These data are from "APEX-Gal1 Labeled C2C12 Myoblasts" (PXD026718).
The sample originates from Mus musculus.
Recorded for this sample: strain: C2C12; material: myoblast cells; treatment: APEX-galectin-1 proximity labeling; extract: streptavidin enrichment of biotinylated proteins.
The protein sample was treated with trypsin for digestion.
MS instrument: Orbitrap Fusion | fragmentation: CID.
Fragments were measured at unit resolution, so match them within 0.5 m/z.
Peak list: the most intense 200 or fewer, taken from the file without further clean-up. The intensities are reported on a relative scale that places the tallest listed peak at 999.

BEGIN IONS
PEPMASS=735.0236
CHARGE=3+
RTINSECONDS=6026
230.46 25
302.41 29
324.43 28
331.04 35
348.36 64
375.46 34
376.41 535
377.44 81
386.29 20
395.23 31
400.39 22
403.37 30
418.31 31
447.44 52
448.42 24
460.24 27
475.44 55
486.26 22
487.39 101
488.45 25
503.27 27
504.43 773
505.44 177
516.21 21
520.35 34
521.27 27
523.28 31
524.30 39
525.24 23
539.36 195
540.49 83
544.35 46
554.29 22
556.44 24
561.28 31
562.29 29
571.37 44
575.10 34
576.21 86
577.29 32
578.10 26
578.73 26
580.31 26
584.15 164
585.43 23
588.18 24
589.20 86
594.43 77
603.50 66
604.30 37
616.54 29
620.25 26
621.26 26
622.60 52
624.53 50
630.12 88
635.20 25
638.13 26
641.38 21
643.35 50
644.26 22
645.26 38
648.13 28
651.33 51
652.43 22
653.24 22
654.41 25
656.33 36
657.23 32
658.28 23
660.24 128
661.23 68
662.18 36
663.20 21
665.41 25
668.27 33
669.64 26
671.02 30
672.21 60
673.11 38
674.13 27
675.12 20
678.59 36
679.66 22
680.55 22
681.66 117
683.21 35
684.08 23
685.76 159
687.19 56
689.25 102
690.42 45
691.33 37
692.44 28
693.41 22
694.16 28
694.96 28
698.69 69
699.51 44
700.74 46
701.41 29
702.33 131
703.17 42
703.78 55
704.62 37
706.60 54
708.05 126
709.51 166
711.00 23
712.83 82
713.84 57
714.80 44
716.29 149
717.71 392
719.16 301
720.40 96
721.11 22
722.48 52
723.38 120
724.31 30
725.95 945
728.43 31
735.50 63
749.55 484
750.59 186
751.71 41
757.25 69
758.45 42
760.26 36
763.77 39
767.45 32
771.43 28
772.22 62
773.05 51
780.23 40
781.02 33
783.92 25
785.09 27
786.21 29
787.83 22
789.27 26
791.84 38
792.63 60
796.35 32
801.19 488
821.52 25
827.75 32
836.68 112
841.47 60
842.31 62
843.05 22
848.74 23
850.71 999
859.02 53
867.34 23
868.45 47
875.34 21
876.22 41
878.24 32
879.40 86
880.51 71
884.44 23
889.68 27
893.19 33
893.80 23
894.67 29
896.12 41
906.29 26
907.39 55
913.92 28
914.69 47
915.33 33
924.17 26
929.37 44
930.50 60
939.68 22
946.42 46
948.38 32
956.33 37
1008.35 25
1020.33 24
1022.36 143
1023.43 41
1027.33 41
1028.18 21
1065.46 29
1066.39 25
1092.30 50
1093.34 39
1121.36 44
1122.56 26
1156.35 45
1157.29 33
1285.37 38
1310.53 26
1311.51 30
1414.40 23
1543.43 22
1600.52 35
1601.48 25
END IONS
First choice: ELGGLGEDANAEEEEGVQK(tmt)
Match probability: 99%
Lower-ranked matches: none in contention
PTMs: a TMT 6/10/11-plex tag on K19
Chemical formula: C88[13C]4H148N23[15N]O38
Precursor error: -0.1 ppm
Matched intensity: 28%
Backbone bonds with an ion: 8 of 18
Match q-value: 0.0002
Source protein: Protein canopy homolog 3 (Cnpy3, Q9DAU1)
Observed mass: 2202.049 Da
Matched peaks: 376.41 (y1); 377.44 (y1 13C); 487.39 (y2-NH3); 488.45 (y2-NH3 13C); 504.43 (y2); 505.44 (y2 13C); 589.20 (y8(2+)); 603.50 (y3); 656.33 (b7); 660.24 (y4); 661.23 (y4 13C); 681.66 (y10(2+)); 708.05 (b14(2+) or y11-H2O(2+)); 771.43 (b8); 801.19 (b16(2+)); 850.71 (b17(2+))